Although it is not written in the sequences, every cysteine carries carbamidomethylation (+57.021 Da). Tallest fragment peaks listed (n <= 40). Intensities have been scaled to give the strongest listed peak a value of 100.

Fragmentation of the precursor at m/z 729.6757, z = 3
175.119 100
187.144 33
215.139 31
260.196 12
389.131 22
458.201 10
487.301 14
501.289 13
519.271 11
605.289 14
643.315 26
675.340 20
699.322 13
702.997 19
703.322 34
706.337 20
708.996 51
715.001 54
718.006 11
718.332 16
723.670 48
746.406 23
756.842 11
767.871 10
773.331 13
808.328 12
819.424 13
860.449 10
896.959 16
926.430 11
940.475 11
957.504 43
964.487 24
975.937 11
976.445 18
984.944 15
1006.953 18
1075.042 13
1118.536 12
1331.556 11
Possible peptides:
1. RGTGGVDTAAVGAVFDISNADR with a calcium ion in place of two protons (+37.947 Da); the site is not settled	very low, 25%
Observed mass: 2186.005 Da
What each peak is: 175.119 y1, 458.201 y4-NH3, 643.315 b7, 675.340 y6, 723.670 prec-H2O 3+, 756.842 b16 2+, 1006.953 b21 2+

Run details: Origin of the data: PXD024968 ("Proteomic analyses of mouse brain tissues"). The sample was obtained from Mus musculus. Tissue proteins run briefly into an SDS-PAGE gel, single band excised, trypsin digested; label-free shotgun LC-MS/MS on a Q Exactive HF; Mascot search against mouse SwissProt. Enzyme: trypsin. Setup: Q Exactive HF, HCD.